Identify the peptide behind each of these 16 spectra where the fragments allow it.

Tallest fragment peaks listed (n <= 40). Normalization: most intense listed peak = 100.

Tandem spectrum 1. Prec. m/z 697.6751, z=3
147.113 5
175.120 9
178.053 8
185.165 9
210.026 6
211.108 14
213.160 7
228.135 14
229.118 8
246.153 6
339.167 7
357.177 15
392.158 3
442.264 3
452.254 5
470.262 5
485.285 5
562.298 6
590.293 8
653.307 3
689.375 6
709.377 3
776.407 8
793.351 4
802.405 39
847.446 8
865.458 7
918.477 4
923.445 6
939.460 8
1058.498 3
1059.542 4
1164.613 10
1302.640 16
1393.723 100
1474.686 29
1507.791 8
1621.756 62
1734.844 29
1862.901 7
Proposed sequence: [Acetyl]-SVQIFGDQVTEERAENAR
Match probability: 0.90
Formula: C87H139N27O33; Calculated monoisotopic mass: 2090.0029 Da
Peak identities:
147.113 5 ?
175.120 9 y1
178.053 8 ?
185.165 9 ?
210.026 6 ?
211.108 14 b2-H2O
213.160 7 ?
228.135 14 int. VQ
229.118 8 b2
246.153 6 y2
339.167 7 b3-H2O
357.177 15 b3
392.158 3 ?
442.264 3 a4
452.254 5 b4-H2O
470.262 5 b4
485.285 5 ?
562.298 6 ?
590.293 8 ?
653.307 3 ?
689.375 6 ?
709.377 3 ?
776.407 8 ?
793.351 4 ?
802.405 39 ?
847.446 8 ?
865.458 7 ?
918.477 4 ?
923.445 6 b16^2
939.460 8 ?
1058.498 3 y9-NH3
1059.542 4 ?
1164.613 10 ?
1302.640 16 y11
1393.723 100 ?
1474.686 29 y13
1507.791 8 ?
1621.756 62 y14
1734.844 29 y15
1862.901 7 y16

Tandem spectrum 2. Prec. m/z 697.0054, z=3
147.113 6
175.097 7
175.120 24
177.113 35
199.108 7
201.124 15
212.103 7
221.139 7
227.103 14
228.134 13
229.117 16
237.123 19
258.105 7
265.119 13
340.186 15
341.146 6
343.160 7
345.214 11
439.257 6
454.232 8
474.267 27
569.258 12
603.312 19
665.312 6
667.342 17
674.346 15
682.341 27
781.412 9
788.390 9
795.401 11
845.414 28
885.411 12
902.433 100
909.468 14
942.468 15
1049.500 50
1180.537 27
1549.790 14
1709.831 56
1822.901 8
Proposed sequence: VENPEIVQMFGGNAEGLER
Match probability: 0.99
Formula: C89H141N25O31S; Calculated monoisotopic mass: 2087.9946 Da
Peak identities:
147.113 6 ?
175.097 7 ?
175.120 24 y1
177.113 35 ?
199.108 7 int. PE-CO
201.124 15 a2
212.103 7 int. NP
221.139 7 ?
227.103 14 int. PE
228.134 13 int. VQ
229.117 16 b2
237.123 19 ?
258.105 7 ?
265.119 13 ?
340.186 15 int. PEI
341.146 6 int. ENP
343.160 7 b3
345.214 11 ?
439.257 6 int. PEIV
454.232 8 int. NPEI
474.267 27 y4
569.258 12 b5
603.312 19 y5
665.312 6 b6-NH3
667.342 17 ?
674.346 15 y6
682.341 27 b6
781.412 9 b7
788.390 9 y7
795.401 11 ?
845.414 28 y8
885.411 12 y9-NH3
902.433 100 y9
909.468 14 b8
942.468 15 ?
1049.500 50 y10
1180.537 27 y11
1549.790 14 ?
1709.831 56 ?
1822.901 8 ?

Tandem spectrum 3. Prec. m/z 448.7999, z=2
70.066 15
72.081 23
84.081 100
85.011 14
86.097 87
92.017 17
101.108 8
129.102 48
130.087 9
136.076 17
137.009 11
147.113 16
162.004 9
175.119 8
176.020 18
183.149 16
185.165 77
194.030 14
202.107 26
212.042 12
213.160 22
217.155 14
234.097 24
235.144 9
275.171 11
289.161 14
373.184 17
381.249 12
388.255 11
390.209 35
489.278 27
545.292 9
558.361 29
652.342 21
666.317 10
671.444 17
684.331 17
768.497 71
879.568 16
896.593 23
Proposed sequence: KPIGLIGAK
Match probability: 0.99
Formula: C42H77N11O10; Calculated monoisotopic mass: 895.5855 Da
Peak identities:
70.066 15 imm P
72.081 23 ?
84.081 100 imm K-NH3
85.011 14 ?
86.097 87 imm L/I
92.017 17 ?
101.108 8 a1
129.102 48 y1-H2O
130.087 9 y1-NH3
136.076 17 ?
137.009 11 ?
147.113 16 y1
162.004 9 ?
175.119 8 ?
176.020 18 ?
183.149 16 ?
185.165 77 ?
194.030 14 ?
202.107 26 ?
212.042 12 ?
213.160 22 ?
217.155 14 ?
234.097 24 ?
235.144 9 ?
275.171 11 y3
289.161 14 ?
373.184 17 ?
381.249 12 int. PIGL
388.255 11 y4
390.209 35 ?
489.278 27 ?
545.292 9 ?
558.361 29 y6
652.342 21 ?
666.317 10 ?
671.444 17 y7
684.331 17 ?
768.497 71 y8
879.568 16 ?
896.593 23 p

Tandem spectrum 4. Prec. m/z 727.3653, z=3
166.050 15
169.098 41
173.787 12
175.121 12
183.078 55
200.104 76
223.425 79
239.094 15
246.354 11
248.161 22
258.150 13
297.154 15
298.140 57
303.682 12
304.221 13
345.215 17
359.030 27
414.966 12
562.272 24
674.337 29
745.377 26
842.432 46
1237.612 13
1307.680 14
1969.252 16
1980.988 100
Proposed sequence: AQPAEPQAEKKQEAPAEETK
Match probability: 0.90
Formula: C92H150N26O35; Calculated monoisotopic mass: 2179.0757 Da
Peak identities:
166.050 15 ?
169.098 41 int. PA
173.787 12 ?
175.121 12 ?
183.078 55 b2-NH3
200.104 76 b2
223.425 79 ?
239.094 15 ?
246.354 11 ?
248.161 22 y2
258.150 13 ?
297.154 15 b3
298.140 57 int. PAE
303.682 12 ?
304.221 13 ?
345.215 17 ?
359.030 27 ?
414.966 12 ?
562.272 24 ?
674.337 29 y6
745.377 26 y7
842.432 46 y15^2
1237.612 13 ?
1307.680 14 ?
1969.252 16 ?
1980.988 100 y18

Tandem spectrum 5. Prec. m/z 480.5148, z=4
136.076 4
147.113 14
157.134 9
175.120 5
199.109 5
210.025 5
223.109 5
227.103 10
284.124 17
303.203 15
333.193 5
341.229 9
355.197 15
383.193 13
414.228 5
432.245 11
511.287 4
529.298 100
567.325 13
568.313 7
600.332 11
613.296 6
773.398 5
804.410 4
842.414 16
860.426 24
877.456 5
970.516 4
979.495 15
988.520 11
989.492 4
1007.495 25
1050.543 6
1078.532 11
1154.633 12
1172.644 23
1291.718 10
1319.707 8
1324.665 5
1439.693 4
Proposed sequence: ALKPSGIRDFSFAPEGVK
Match probability: 0.90
Formula: C88H139N23O25; Calculated monoisotopic mass: 1918.0312 Da
Peak identities:
136.076 4 ?
147.113 14 y1
157.134 9 a2
175.120 5 ?
199.109 5 int. PE-CO
210.025 5 ?
223.109 5 ?
227.103 10 int. PE
284.124 17 int. PEG
303.203 15 y3
333.193 5 ?
341.229 9 ?
355.197 15 int. PSGI
383.193 13 int. PEGV
414.228 5 ?
432.245 11 y4
511.287 4 y5-H2O
529.298 100 y5
567.325 13 ?
568.313 7 ?
600.332 11 y6
613.296 6 ?
773.398 5 ?
804.410 4 ?
842.414 16 ?
860.426 24 ?
877.456 5 ?
970.516 4 ?
979.495 15 ?
988.520 11 ?
989.492 4 ?
1007.495 25 ?
1050.543 6 ?
1078.532 11 ?
1154.633 12 b11-H2O
1172.644 23 b11
1291.718 10 a12
1319.707 8 b12
1324.665 5 ?
1439.693 4 ?

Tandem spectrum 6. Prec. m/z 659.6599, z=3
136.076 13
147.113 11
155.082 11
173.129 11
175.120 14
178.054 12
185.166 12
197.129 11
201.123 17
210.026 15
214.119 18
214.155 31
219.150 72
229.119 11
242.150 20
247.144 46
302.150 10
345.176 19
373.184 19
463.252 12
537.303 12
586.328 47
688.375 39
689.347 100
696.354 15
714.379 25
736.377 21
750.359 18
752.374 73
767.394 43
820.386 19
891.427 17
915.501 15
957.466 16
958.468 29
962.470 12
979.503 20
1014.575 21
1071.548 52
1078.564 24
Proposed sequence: IDLGDTVPGFAAMPESAASK
Match probability: 0.90
Formula: C86H137N21O30S; Calculated monoisotopic mass: 1975.9561 Da
Peak identities:
136.076 13 ?
147.113 11 y1
155.082 11 ?
173.129 11 ?
175.120 14 ?
178.054 12 ?
185.166 12 ?
197.129 11 ?
201.123 17 a2
210.026 15 ?
214.119 18 ?
214.155 31 ?
219.150 72 ?
229.119 11 b2
242.150 20 ?
247.144 46 ?
302.150 10 int. PGF
345.176 19 y7^2
373.184 19 ?
463.252 12 y5
537.303 12 ?
586.328 47 ?
688.375 39 ?
689.347 100 y7
696.354 15 b7-H2O
714.379 25 ?
736.377 21 ?
750.359 18 ?
752.374 73 ?
767.394 43 ?
820.386 19 y8
891.427 17 y9
915.501 15 ?
957.466 16 ?
958.468 29 ?
962.470 12 y10
979.503 20 ?
1014.575 21 ?
1071.548 52 ?
1078.564 24 ?

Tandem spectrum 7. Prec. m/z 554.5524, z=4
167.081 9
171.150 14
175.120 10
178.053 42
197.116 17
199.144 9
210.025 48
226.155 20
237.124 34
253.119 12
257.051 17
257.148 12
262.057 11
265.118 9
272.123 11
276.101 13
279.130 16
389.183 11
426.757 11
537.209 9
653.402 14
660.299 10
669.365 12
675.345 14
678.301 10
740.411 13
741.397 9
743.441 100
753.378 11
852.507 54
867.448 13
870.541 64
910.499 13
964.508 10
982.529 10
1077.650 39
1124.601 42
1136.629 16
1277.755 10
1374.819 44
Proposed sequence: MKTTDTYPSLPKPLNRPQK
Match probability: 0.90
Formula: C98H163N27O29S; Calculated monoisotopic mass: 2214.1831 Da
Peak identities:
167.081 9 ?
171.150 14 ?
175.120 10 ?
178.053 42 ?
197.116 17 ?
199.144 9 ?
210.025 48 ?
226.155 20 ?
237.124 34 ?
253.119 12 ?
257.051 17 ?
257.148 12 ?
262.057 11 ?
265.118 9 ?
272.123 11 ?
276.101 13 ?
279.130 16 ?
389.183 11 ?
426.757 11 y7^2
537.209 9 ?
653.402 14 ?
660.299 10 b6-H2O
669.365 12 ?
675.345 14 ?
678.301 10 b6
740.411 13 ?
741.397 9 ?
743.441 100 ?
753.378 11 ?
852.507 54 y7
867.448 13 ?
870.541 64 ?
910.499 13 ?
964.508 10 ?
982.529 10 ?
1077.650 39 y9
1124.601 42 ?
1136.629 16 ?
1277.755 10 y11
1374.819 44 y12

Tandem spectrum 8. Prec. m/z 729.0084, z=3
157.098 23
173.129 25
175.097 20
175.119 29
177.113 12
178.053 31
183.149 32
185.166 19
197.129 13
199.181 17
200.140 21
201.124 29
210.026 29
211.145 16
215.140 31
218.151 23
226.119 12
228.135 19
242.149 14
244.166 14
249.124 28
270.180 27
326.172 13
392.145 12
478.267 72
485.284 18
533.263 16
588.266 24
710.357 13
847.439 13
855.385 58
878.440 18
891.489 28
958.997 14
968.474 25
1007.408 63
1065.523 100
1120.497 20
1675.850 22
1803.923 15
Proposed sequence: NKADSM[Oxidation]ASDAIPIDFDPYAK
Match probability: 0.90
Formula: C95H145N23O34S; Calculated monoisotopic mass: 2184.0045 Da
Peak identities:
157.098 23 ?
173.129 25 ?
175.097 20 ?
175.119 29 ?
177.113 12 ?
178.053 31 ?
183.149 32 int. IP-CO
185.166 19 ?
197.129 13 ?
199.181 17 ?
200.140 21 y2-H2O
201.124 29 y2-NH3
210.026 29 ?
211.145 16 int. IP
215.140 31 ?
218.151 23 y2
226.119 12 b2-NH3
228.135 19 ?
242.149 14 ?
244.166 14 ?
249.124 28 ?
270.180 27 ?
326.172 13 int. PID
392.145 12 ?
478.267 72 y4
485.284 18 ?
533.263 16 y9^2
588.266 24 int. PIDFD
710.357 13 ?
847.439 13 ?
855.385 58 y7
878.440 18 ?
891.489 28 ?
958.997 14 ?
968.474 25 y8
1007.408 63 b10
1065.523 100 y9
1120.497 20 b11
1675.850 22 ?
1803.923 15 ?

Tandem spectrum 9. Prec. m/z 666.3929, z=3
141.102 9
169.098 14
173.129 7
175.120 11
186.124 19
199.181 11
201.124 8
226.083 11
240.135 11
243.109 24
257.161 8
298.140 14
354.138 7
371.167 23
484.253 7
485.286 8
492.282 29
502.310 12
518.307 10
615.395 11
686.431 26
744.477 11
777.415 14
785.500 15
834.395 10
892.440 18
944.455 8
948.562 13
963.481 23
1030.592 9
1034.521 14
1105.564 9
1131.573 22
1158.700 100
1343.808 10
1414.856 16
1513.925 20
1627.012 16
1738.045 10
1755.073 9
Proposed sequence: NQQIVAGKPLYVAIAQRK
Match probability: 0.99
Formula: C90H153N27O24; Calculated monoisotopic mass: 1996.1582 Da
Peak identities:
141.102 9 ?
169.098 14 ?
173.129 7 ?
175.120 11 ?
186.124 19 int. GK
199.181 11 ?
201.124 8 ?
226.083 11 b2-NH3
240.135 11 ?
243.109 24 b2
257.161 8 int. AGK
298.140 14 ?
354.138 7 b3-NH3
371.167 23 b3
484.253 7 b4
485.286 8 y4-NH3
492.282 29 ?
502.310 12 y4
518.307 10 ?
615.395 11 y5
686.431 26 y6
744.477 11 ?
777.415 14 ?
785.500 15 y7
834.395 10 ?
892.440 18 ?
944.455 8 ?
948.562 13 y8
963.481 23 ?
1030.592 9 ?
1034.521 14 ?
1105.564 9 ?
1131.573 22 ?
1158.700 100 y10
1343.808 10 y12
1414.856 16 y13
1513.925 20 y14
1627.012 16 y15
1738.045 10 y16-NH3
1755.073 9 y16

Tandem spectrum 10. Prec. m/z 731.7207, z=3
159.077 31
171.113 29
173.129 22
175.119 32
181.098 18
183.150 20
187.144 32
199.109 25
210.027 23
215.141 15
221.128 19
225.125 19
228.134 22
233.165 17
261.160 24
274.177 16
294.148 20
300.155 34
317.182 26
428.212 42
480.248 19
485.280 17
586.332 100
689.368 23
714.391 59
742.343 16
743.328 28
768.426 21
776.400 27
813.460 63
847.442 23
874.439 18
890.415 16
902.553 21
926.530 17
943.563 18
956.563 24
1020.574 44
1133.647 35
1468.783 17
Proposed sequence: DAPTFQESALIADKLLSVM[Oxidation]K
Match probability: 0.60
Runners-up: anything else (prob. 0.40)
Peak identities:
159.077 31 a2
171.113 29 ?
173.129 22 ?
175.119 32 ?
181.098 18 ?
183.150 20 ?
187.144 32 ?
199.109 25 ?
210.027 23 ?
215.141 15 ?
221.128 19 ?
225.125 19 ?
228.134 22 ?
233.165 17 ?
261.160 24 ?
274.177 16 ?
294.148 20 y2
300.155 34 ?
317.182 26 ?
428.212 42 ?
480.248 19 y4
485.280 17 ?
586.332 100 ?
689.368 23 ?
714.391 59 ?
742.343 16 ?
743.328 28 ?
768.426 21 ?
776.400 27 ?
813.460 63 ?
847.442 23 ?
874.439 18 ?
890.415 16 ?
902.553 21 ?
926.530 17 ?
943.563 18 ?
956.563 24 ?
1020.574 44 y9
1133.647 35 y10
1468.783 17 ?

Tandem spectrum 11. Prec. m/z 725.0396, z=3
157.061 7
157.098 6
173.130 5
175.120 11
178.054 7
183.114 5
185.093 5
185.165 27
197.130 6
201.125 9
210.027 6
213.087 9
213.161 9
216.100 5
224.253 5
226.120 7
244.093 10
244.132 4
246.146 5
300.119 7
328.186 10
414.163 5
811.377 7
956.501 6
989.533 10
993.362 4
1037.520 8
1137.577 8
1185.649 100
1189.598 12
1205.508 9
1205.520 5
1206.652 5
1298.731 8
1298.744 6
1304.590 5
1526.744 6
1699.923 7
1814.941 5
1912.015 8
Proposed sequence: SSSPDSNTVIPVEELRDISK
Match probability: 0.90
Formula: C91H153N25O36; Calculated monoisotopic mass: 2172.0910 Da
Peak identities:
157.061 7 b2-H2O
157.098 6 int. SP-CO
173.130 5 int. TV-CO
175.120 11 ?
178.054 7 ?
183.114 5 int. TV-H2O
185.093 5 int. SP
185.165 27 int. VI-CO
197.130 6 int. PV
201.125 9 int. TV
210.027 6 ?
213.087 9 int. PD
213.161 9 int. VI
216.100 5 int. NT
224.253 5 ?
226.120 7 ?
244.093 10 b3-H2O
244.132 4 ?
246.146 5 ?
300.119 7 int. SPD
328.186 10 ?
414.163 5 int. PDSN
811.377 7 ?
956.501 6 y17^2
989.533 10 y8
993.362 4 ?
1037.520 8 ?
1137.577 8 ?
1185.649 100 y10
1189.598 12 ?
1205.508 9 ?
1205.520 5 ?
1206.652 5 ?
1298.731 8 y11
1298.744 6 ?
1304.590 5 ?
1526.744 6 ?
1699.923 7 y15
1814.941 5 y16
1912.015 8 y17

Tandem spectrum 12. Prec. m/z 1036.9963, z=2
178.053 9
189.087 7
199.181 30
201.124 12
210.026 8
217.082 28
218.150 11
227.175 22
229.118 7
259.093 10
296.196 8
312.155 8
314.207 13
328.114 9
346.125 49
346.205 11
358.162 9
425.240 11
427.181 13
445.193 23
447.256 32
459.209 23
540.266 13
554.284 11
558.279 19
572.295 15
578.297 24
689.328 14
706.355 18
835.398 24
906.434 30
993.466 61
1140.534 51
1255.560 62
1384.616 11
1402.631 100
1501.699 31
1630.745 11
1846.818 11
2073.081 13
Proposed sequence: LLSEEVFDFSAEQMTQAK
Match probability: 0.99
Formula: C91H141N21O32S; Calculated monoisotopic mass: 2071.9772 Da
Peak identities:
178.053 9 ?
189.087 7 int. SE-CO
199.181 30 a2
201.124 12 y2-NH3
210.026 8 ?
217.082 28 int. SE
218.150 11 y2
227.175 22 b2
229.118 7 int. EV
259.093 10 int. EE
296.196 8 b3-H2O
312.155 8 ?
314.207 13 b3
328.114 9 int. SEE-H2O
346.125 49 int. SEE
346.205 11 y3
358.162 9 int. EEV
425.240 11 b4-H2O
427.181 13 ?
445.193 23 int. SEEV
447.256 32 y4
459.209 23 int. LSEE
540.266 13 ?
554.284 11 b5-H2O
558.279 19 ?
572.295 15 b5
578.297 24 y5
689.328 14 y6-NH3
706.355 18 y6
835.398 24 y7
906.434 30 y8
993.466 61 y9
1140.534 51 y10
1255.560 62 y11
1384.616 11 y12-H2O
1402.631 100 y12
1501.699 31 y13
1630.745 11 y14
1846.818 11 y16
2073.081 13 ?

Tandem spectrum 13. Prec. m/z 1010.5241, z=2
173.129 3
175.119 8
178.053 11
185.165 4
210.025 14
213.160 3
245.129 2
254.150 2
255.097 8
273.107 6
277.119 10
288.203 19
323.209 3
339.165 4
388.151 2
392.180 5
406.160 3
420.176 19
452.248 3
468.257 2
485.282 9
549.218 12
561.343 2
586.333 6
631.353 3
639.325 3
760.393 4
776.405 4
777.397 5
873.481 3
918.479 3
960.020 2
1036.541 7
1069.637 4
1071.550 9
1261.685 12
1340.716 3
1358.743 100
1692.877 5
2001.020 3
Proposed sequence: [Acetyl]-TEFELPPKYITAANDLR
Match probability: 0.99
Formula: C92H142N22O29; Calculated monoisotopic mass: 2019.0313 Da
Peak identities:
173.129 3 ?
175.119 8 y1
178.053 11 ?
185.165 4 ?
210.025 14 ?
213.160 3 ?
245.129 2 ?
254.150 2 ?
255.097 8 b2-H2O
273.107 6 b2
277.119 10 int. EF
288.203 19 y2
323.209 3 int. PPK
339.165 4 ?
388.151 2 int. EFE-H2O
392.180 5 a3
406.160 3 int. EFE
420.176 19 b3
452.248 3 ?
468.257 2 ?
485.282 9 ?
549.218 12 b4
561.343 2 ?
586.333 6 ?
631.353 3 y11^2
639.325 3 ?
760.393 4 y7
776.405 4 ?
777.397 5 ?
873.481 3 y8
918.479 3 ?
960.020 2 ?
1036.541 7 y9
1069.637 4 ?
1071.550 9 ?
1261.685 12 y11
1340.716 3 ?
1358.743 100 y12
1692.877 5 ?
2001.020 3 ?

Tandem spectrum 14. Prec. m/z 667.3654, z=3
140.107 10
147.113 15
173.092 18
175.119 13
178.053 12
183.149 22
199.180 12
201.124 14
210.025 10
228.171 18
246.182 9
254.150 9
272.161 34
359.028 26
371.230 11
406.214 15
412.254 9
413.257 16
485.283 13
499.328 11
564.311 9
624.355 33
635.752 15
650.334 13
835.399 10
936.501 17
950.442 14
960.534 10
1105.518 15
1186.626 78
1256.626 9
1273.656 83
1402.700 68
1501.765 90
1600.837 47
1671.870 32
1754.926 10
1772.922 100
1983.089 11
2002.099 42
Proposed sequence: KVTAVVESPEGERIVC[Carbamidomethyl]VK
Match probability: 0.99
Formula: C86H150N24O28S; Calculated monoisotopic mass: 1999.0772 Da
Peak identities:
140.107 10 ?
147.113 15 y1
173.092 18 int. TA
175.119 13 ?
178.053 12 ?
183.149 22 ?
199.180 12 ?
201.124 14 int. VT
210.025 10 ?
228.171 18 b2
246.182 9 y2
254.150 9 int. VTA-H2O
272.161 34 int. VTA
359.028 26 ?
371.230 11 int. VTAV
406.214 15 y3
412.254 9 ?
413.257 16 ?
485.283 13 ?
499.328 11 b5
564.311 9 ?
624.355 33 ?
635.752 15 ?
650.334 13 ?
835.399 10 ?
936.501 17 y17^2
950.442 14 ?
960.534 10 y8
1105.518 15 ?
1186.626 78 y10
1256.626 9 y11-NH3
1273.656 83 y11
1402.700 68 y12
1501.765 90 y13
1600.837 47 y14
1671.870 32 y15
1754.926 10 b16
1772.922 100 y16
1983.089 11 ?
2002.099 42 ?

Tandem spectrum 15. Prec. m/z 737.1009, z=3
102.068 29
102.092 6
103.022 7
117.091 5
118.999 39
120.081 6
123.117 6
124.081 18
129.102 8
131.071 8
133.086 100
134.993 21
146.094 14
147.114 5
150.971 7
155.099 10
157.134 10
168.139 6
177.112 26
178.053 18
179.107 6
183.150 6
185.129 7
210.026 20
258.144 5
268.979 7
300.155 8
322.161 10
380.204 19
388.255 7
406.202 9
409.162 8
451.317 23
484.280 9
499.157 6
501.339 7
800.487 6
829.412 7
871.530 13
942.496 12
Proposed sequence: AIPIVEAM[Oxidation]TALVLADALLIQK
Match probability: 0.90
Formula: C101H177N23O29S; Calculated monoisotopic mass: 2208.2803 Da
Peak identities:
102.068 29 ?
102.092 6 ?
103.022 7 ?
117.091 5 ?
118.999 39 ?
120.081 6 ?
123.117 6 ?
124.081 18 ?
129.102 8 y1-H2O
131.071 8 ?
133.086 100 ?
134.993 21 ?
146.094 14 ?
147.114 5 y1
150.971 7 ?
155.099 10 ?
157.134 10 a2
168.139 6 ?
177.112 26 ?
178.053 18 ?
179.107 6 ?
183.150 6 ?
185.129 7 b2
210.026 20 ?
258.144 5 y2-NH3
268.979 7 ?
300.155 8 ?
322.161 10 ?
380.204 19 ?
388.255 7 y3
406.202 9 ?
409.162 8 ?
451.317 23 ?
484.280 9 ?
499.157 6 ?
501.339 7 y4
800.487 6 y7
829.412 7 ?
871.530 13 y8
942.496 12 b9

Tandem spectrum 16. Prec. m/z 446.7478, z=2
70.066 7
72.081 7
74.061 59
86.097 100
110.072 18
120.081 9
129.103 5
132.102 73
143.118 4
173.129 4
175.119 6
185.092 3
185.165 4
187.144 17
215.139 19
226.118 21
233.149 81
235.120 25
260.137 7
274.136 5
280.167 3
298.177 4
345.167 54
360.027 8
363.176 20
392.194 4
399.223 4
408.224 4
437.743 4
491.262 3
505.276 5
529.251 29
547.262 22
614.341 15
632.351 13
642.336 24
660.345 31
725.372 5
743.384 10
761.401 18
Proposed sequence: HPQPSITL
Match probability: 0.99
Formula: C40H65N11O12; Calculated monoisotopic mass: 891.4814 Da
Peak identities:
70.066 7 imm P
72.081 7 ?
74.061 59 imm T
86.097 100 imm L/I
110.072 18 imm H
120.081 9 ?
129.103 5 ?
132.102 73 y1
143.118 4 ?
173.129 4 ?
175.119 6 ?
185.092 3 int. PS
185.165 4 ?
187.144 17 ?
215.139 19 y2-H2O
226.118 21 int. PQ
233.149 81 y2
235.120 25 b2
260.137 7 ?
274.136 5 b5^2
280.167 3 int. PSI-H2O
298.177 4 int. PSI
345.167 54 b3-H2O
360.027 8 ?
363.176 20 b3
392.194 4 ?
399.223 4 int. PSIT
408.224 4 ?
437.743 4 p-H2O^2
491.262 3 ?
505.276 5 ?
529.251 29 b5-H2O
547.262 22 b5
614.341 15 ?
632.351 13 a6
642.336 24 b6-H2O
660.345 31 b6
725.372 5 ?
743.384 10 b7-H2O
761.401 18 b7

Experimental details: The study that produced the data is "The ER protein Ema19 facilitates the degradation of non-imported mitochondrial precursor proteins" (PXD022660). Organisms in this study: Chlamydomonas reinhardtii and Saccharomyces cerevisiae. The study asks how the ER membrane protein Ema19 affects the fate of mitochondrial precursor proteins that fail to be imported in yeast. For digestion, trypsin was used. The data come from Q Exactive HF. These are deconvoluted peaks, so an ion of higher charge, the precursor included, can appear at its 1+ m/z.